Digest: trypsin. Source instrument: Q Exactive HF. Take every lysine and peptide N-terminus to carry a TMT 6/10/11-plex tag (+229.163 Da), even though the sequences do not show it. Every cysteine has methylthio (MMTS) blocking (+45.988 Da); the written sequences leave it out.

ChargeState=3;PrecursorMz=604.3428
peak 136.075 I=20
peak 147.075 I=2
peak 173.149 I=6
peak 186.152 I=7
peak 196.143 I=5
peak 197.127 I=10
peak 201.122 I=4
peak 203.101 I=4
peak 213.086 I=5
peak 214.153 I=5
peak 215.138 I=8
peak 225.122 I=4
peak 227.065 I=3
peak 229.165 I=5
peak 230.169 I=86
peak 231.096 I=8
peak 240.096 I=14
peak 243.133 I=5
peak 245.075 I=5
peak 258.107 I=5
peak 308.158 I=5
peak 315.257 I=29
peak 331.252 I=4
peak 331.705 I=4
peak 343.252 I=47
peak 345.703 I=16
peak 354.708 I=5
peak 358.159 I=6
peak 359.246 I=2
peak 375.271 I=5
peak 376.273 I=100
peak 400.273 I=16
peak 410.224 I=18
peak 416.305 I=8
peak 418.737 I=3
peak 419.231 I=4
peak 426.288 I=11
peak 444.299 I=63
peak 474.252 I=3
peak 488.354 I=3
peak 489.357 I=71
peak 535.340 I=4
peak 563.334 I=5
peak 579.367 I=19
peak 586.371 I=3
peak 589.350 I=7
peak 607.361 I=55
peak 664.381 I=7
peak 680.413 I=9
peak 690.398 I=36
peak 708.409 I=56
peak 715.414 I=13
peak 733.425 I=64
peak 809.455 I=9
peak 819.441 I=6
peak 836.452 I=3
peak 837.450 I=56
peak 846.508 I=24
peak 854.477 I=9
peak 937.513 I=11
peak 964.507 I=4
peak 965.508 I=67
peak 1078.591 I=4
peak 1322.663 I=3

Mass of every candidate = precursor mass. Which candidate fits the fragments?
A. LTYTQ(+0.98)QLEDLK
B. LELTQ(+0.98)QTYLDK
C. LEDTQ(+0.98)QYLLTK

Candidate A.

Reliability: almost certain, 98%
Labelled peaks: 136.075 is Y immonium | 203.101 is int TQ(+0.98)-CO | 213.086 is int TQ(+0.98)-H2O | 215.138 is int LE-CO | 225.122 is int LE-H2O | 227.065 is int ED-H2O | 230.169 is whole tag | 231.096 is int TQ(+0.98) | 243.133 is int LE | 245.075 is int ED | 258.107 is int Q(+0.98)Q | 315.257 is a1 | 343.252 is b1 | 358.159 is int LED | 359.246 is y1-NH3 | 376.273 is y1 | 416.305 is a2 | 426.288 is b2-H2O | 444.299 is b2 | 489.357 is y2 | 579.367 is a3 | 586.371 is y3-H2O | 589.350 is b3-H2O | 607.361 is b3 | 680.413 is a4 | 690.398 is b4-H2O | 708.409 is b4 | 715.414 is y4-H2O | 733.425 is y4 | 809.455 is a5 | 819.441 is b5-H2O | 837.450 is b5 | 846.508 is y5 | 937.513 is a6 | 965.508 is b6 | 1078.591 is b7 | 1322.663 is b9